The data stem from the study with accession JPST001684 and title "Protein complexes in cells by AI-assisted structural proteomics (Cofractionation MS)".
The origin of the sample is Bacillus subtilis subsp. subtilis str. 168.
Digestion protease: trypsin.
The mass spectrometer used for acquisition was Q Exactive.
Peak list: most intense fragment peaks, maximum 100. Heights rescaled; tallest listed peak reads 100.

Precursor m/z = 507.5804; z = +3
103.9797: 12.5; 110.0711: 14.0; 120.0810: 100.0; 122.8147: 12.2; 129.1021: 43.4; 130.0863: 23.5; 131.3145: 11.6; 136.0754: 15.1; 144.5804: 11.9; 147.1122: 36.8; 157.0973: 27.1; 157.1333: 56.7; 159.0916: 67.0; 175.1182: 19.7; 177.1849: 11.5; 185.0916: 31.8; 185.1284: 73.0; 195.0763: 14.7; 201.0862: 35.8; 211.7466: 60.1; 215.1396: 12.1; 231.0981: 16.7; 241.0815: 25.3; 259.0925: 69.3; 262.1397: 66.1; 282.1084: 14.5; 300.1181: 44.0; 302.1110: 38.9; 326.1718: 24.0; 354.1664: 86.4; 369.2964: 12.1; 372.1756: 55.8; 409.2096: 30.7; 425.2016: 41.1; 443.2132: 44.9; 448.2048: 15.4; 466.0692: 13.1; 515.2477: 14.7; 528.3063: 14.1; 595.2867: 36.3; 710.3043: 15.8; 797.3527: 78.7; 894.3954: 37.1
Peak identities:
120.08 immonium F
129.10 y1-H2O
130.09 y1-NH3
147.11 y1
157.10 int PS-CO
157.13 int IA-CO
159.09 immonium W
185.09 int PS
185.13 int IA
231.10 a2
241.08 b2-H2O
259.09 b2
262.14 y2
282.11 int PSD-H2O
300.12 int PSD
302.11 int DW
354.17 b3-H2O
372.18 b3
409.21 y3
425.20 b4-H2O
443.21 b4
595.29 y4
710.30 y5
797.35 y6
894.40 y7
Top candidate: EEIALAPSDWFDK - very high, 99%
Mods: none
Molecular formula: C70H101N15O23
Theoretical neutral mass: 1519.7195 Da
Mass error: -0.1 ppm
Matched intensity: 78%
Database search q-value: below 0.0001
Protein match: Sucrose-6-phosphate hydrolase (sacA, P07819)
Location: 86-98
Precursor neutral mass: 1519.719 Da